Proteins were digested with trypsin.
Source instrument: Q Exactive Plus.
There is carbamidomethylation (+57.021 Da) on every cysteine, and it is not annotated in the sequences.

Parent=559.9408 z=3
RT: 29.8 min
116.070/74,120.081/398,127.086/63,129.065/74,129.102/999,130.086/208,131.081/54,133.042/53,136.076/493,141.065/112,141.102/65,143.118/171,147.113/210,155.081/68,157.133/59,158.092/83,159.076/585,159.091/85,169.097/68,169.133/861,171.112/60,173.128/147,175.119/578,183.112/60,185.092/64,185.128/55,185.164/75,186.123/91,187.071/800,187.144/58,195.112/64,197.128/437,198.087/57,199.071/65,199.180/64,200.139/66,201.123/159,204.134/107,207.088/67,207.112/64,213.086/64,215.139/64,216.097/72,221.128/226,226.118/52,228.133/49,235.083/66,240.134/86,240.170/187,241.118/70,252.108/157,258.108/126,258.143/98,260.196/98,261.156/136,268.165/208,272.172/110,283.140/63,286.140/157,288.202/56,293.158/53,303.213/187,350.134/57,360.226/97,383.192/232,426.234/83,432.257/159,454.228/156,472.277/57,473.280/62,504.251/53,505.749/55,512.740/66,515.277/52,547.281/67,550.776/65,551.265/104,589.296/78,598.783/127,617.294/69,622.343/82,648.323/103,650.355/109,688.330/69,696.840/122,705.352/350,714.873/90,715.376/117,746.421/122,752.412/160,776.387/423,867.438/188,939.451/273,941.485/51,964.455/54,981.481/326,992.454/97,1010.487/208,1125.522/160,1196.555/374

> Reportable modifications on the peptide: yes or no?
No, none to report.

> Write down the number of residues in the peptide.
The peptide has 16 residues.

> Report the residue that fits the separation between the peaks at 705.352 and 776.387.
The residue matching the gap of 71.035 is alanine (A), residue mass 71.037.

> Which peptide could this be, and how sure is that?
DAVPVADAYAGTDEKR (0.99)

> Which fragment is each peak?
Y immonium 136.076
y1-NH3 158.092
a2 159.076
y1 175.119
b2 187.071
int(ADA) 258.108
a3 258.143
int(AVP) 268.165
b3 286.140
y2 303.213
int(DAY) 350.134
b4 383.192
y3 432.257
int(PVADA) 454.228
y9++ 505.749
y4 547.281
y11++ 598.783
int(PVADAY) 617.294
y6-NH3 688.330
y13++ 696.840
y6 705.352
y7 776.387
y8 939.451
y9 1010.487
y10 1125.522
y11 1196.555

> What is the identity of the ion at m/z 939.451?
The identity of the m/z 939.451 peak is y8: the last 8 residues (YAGTDEKR), charge 1+.

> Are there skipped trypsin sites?
1 missed: after K15.

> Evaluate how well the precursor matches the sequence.
A theoretical m/z of 559.9408 puts the error at 0.0 ppm.